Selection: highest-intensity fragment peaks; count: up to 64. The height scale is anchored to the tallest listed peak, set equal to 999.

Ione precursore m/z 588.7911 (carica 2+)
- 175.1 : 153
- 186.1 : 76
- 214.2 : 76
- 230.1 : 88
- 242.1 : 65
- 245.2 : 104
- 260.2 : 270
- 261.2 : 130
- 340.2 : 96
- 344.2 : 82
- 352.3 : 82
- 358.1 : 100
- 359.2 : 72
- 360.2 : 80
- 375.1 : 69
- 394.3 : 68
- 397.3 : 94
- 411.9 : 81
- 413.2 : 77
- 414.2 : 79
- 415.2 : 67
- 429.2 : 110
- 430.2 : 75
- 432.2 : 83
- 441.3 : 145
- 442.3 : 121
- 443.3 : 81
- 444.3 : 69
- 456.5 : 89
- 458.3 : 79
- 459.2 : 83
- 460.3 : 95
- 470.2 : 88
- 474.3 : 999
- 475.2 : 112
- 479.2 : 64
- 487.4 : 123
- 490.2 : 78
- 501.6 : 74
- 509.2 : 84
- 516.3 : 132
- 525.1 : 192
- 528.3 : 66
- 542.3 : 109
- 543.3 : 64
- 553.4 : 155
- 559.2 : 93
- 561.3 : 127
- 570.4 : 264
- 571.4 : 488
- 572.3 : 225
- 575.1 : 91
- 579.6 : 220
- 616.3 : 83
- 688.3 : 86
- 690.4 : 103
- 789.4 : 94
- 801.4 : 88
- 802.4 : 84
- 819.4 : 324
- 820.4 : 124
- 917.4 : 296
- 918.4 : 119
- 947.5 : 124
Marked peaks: 230.1 [b3] | 260.2 [y2] | 340.2 [b4-H2O] | 358.1 [b4 or y3-NH3] | 375.1 [y3] | 459.2 [a5 or b9++] | 470.2 [b5-NH3] | 474.3 [y8++] | 487.4 [b5] | 490.2 [y4] | 561.3 [y5] | 616.3 [b6] | 690.4 [y6] | 801.4 [y7-H2O] | 819.4 [y7] | 820.4 [y7 iso1] | 917.4 [b9] | 918.4 [b9 iso1] | 947.5 [y8]
Sequences that fit:
1) GATKEEADDIK - 0.99
Modifications: none | Elemental formula: C48H81N13O21 | Intensity explained: 40% | Bonds covered: 7 of 10 | Measured neutral mass: 1175.568 Da | Termini: one end was not made by the enzyme

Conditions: Sample conditions: organism: enrichment culture (Acetobacterium wieringae and Comamonas sp.); material: cells; medium: H2/bicarbonate minimal medium; treatment: isoprene; time: 10 days. Digested with trypsin. Acquisition: HCD on Orbitrap Fusion Lumos. Low-resolution MS/MS; allow 0.5 m/z on fragment masses.